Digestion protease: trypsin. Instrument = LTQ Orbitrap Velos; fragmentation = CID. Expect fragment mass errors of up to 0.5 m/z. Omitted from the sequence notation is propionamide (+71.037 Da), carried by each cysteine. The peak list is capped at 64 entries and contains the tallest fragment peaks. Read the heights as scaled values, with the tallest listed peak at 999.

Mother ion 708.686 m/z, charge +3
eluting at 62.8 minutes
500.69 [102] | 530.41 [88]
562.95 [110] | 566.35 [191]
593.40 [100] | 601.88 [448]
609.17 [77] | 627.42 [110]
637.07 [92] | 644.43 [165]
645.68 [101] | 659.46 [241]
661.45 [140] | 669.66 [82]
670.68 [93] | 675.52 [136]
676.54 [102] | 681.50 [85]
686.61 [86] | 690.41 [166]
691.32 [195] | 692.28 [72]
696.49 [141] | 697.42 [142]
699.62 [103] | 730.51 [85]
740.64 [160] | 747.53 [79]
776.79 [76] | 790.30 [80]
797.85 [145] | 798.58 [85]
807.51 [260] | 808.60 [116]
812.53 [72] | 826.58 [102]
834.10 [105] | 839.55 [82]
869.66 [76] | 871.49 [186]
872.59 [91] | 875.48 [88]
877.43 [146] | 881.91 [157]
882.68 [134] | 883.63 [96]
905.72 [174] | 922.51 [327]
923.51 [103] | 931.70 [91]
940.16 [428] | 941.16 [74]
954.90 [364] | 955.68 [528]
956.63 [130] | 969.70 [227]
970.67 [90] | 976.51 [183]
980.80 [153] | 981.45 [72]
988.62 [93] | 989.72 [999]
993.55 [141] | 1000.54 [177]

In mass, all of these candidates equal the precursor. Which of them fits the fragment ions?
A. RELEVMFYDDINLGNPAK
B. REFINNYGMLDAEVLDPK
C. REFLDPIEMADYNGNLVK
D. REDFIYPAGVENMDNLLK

Choose C, REFLDPIEMADYNGNLVK.

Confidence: very high
Peak labels: y5 = 530.41; y10++ = 562.95; b9++ = 566.35; b10++ = 601.88; y11++ or y6-NH3 = 627.42; y6 = 644.43; b11++ = 659.46; b5 = 661.45; y7 = 807.51; y7 isotope = 808.60; b14++ = 826.58; b7 = 871.49; b7 isotope = 872.59; y8 = 922.51; y8 isotope = 923.51; b16++ = 940.16; b17++ = 989.72; y9 = 993.55; b8 = 1000.54